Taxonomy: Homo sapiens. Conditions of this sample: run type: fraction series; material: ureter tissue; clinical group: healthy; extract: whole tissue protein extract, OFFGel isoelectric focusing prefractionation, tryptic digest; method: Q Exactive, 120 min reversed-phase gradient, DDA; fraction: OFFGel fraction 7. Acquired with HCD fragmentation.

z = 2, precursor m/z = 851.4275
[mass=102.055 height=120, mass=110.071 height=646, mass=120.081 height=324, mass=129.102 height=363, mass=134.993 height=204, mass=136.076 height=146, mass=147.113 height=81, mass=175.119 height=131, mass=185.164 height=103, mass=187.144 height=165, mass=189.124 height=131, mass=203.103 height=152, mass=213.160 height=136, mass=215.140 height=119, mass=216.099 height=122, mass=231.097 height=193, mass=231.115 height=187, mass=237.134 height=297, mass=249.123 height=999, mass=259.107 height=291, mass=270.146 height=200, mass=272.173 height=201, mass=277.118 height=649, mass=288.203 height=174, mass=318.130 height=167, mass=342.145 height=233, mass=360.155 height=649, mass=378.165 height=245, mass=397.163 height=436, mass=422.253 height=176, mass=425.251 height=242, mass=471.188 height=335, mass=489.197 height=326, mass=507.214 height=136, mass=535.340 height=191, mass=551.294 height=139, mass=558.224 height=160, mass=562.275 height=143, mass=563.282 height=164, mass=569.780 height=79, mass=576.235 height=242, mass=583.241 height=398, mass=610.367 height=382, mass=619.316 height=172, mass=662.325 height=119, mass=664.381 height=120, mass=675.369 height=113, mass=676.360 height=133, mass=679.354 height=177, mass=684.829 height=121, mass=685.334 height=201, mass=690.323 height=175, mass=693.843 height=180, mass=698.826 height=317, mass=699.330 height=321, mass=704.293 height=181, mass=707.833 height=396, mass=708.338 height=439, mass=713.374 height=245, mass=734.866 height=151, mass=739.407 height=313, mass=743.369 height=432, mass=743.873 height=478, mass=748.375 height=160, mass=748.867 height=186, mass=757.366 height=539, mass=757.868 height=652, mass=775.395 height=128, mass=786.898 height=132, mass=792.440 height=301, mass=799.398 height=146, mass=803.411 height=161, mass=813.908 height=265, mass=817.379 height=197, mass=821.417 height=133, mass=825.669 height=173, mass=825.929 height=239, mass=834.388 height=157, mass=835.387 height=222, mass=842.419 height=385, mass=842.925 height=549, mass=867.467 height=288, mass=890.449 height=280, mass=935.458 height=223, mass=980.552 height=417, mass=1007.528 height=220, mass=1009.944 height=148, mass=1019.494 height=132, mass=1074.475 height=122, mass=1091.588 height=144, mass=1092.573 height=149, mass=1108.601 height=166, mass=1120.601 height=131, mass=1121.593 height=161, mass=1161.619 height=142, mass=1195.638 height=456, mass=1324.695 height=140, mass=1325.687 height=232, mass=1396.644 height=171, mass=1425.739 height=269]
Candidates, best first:
1. EFTESQLQEGKHVIG	0.99
Matched intensity: 57%; Backbone bonds with an ion: 13 of 14; Protein: Transgelin (TAGLN, Q01995); Organism: Homo sapiens; Precursor neutral mass: 1700.840 Da; Stretches of unproven order: G10-K11
Fragment assignments: 189.12 -> y2 | 425.25 -> y4 | 610.37 -> y6 | 739.41 -> y7 | 867.47 -> y8 | 980.55 -> y9 | 1108.60 -> y10 | 1195.64 -> y11 | 1324.70 -> y12 | 1425.74 -> y13 | 713.37 -> y13^2 | 786.90 -> y14^2 | 277.12 -> b2 | 378.17 -> b3 | 507.21 -> b4 | 835.39 -> b7 | 707.83 -> b12^2 | 757.37 -> b13^2 | 813.91 -> b14^2 | 1091.59 -> y10-NH3 | 259.11 -> b2-H2O | 360.16 -> b3-H2O | 489.20 -> b4-H2O | 576.24 -> b5-H2O | 704.29 -> b6-H2O | 817.38 -> b7-H2O | 1074.48 -> b9-H2O | 1396.64 -> b12-H2O | 698.83 -> b12-H2O^2 | 699.33 -> b12-NH3^2 | 102.06 -> a1 | 249.12 -> a2 | 842.42 -> p-H2O^2 | 842.93 -> p-NH3^2 | 185.16 -> internal VI-CO | 203.10 -> internal TE-CO | 213.16 -> internal VI | 216.10 -> internal SQ | 231.10 -> internal TE | 237.13 -> internal HV | 318.13 -> internal TES | 422.25 -> internal GKHV | 110.07 -> H immonium | 120.08 -> F immonium | 708.34 -> b12^2 iso1 | 757.87 -> b13^2 iso1